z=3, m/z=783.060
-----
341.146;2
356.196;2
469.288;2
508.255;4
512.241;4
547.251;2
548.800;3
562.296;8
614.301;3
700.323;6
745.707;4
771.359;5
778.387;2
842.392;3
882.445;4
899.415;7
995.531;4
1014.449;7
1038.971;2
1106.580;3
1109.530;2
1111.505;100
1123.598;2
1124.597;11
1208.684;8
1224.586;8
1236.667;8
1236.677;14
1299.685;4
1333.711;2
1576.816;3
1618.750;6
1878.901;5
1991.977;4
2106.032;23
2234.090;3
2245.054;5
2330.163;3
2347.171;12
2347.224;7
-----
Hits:
  IQNLFIHQELPN[+0.9840]GAASTYSSR (0.98)
Chemical formula: C103H159N29O34
Explained intensity: 79%
Backbone bonds with an ion: 13 of 20
From protein: YjgP/YjgQ family membrane permease (CCNA_01762, A0A0H3C867)
Protein positions: 170-190
Protein's organism: Caulobacter vibrioides
Observed mass: 2346.158 Da
Peak assignments: 512.241 = y4, 700.323 = y6, 771.359 = y7, 842.392 = y8, 899.415 = y9, 1014.449 = y10, 1111.505 = y11, 1224.586 = y12, 1618.750 = y15, 1878.901 = y17, 1991.977 = y18, 2106.032 = y19, 2234.090 = y20, 356.196 = b3, 1123.598 = b9, 562.296 = b9^2+, 1236.677 = b10, 1333.711 = b11, 1576.816 = b14, 547.251 = y11-18^2+, 1106.580 = b9-17, 1208.684 = a10, 2347.171 = prec, 341.146 = internal PN[+0.9840]GA, 508.255 = internal IHQE

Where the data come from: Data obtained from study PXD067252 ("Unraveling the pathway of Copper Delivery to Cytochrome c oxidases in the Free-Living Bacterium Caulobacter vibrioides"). Sample source (organism): Caulobacter vibrioides NA1000. Sample details: strain: NA1000; material: whole cells. The digestion used trypsin. Acquired on timsTOF Pro.